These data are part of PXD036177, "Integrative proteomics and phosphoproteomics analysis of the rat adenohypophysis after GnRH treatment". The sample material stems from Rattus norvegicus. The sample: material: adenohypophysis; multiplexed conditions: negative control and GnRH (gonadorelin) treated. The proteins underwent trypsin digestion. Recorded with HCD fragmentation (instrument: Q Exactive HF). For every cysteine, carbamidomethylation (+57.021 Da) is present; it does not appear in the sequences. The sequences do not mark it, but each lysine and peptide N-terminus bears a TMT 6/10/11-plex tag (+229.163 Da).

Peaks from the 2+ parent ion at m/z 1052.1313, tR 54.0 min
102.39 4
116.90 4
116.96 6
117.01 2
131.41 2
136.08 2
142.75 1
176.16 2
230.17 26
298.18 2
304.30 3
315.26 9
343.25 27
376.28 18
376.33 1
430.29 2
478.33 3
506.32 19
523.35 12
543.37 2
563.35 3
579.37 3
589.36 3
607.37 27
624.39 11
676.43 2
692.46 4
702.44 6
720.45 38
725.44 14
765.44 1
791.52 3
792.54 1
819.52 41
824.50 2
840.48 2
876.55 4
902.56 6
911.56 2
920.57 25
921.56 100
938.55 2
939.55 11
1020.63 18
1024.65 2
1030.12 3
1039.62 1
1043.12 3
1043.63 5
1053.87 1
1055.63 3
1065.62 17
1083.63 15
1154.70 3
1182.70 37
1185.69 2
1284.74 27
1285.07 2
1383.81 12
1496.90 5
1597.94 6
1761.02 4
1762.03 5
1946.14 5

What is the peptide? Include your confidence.
LYTLVTYVPVTTFK
Assignment confidence: 99%

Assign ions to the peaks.
136.08 is immonium Y; 230.17 is cleaved tag; 298.18 is int PVT; 315.26 is a_1; 343.25 is b_1; 376.28 is y_1; 478.33 is a_2; 506.32 is b_2; 523.35 is y_2; 579.37 is a_3; 589.36 is b_3-H2O; 607.37 is b_3; 624.39 is y_3; 702.44 is b_4-H2O; 720.45 is b_4; 725.44 is y_4; 791.52 is a_5; 819.52 is b_5; 902.56 is b_6-H2O; 920.57 is b_6; 921.56 is y_6; 1020.63 is y_7; 1043.12 is precursor-H2O^2; 1055.63 is a_7; 1065.62 is b_7-H2O; 1083.63 is b_7; 1154.70 is a_8; 1182.70 is b_8; 1284.74 is y_9; 1383.81 is y_10; 1496.90 is y_11; 1597.94 is y_12; 1761.02 is y_13; 1762.03 is y_13 iso1

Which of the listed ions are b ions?
b1, b2, b3, b4, b5, b6, b7 and b8.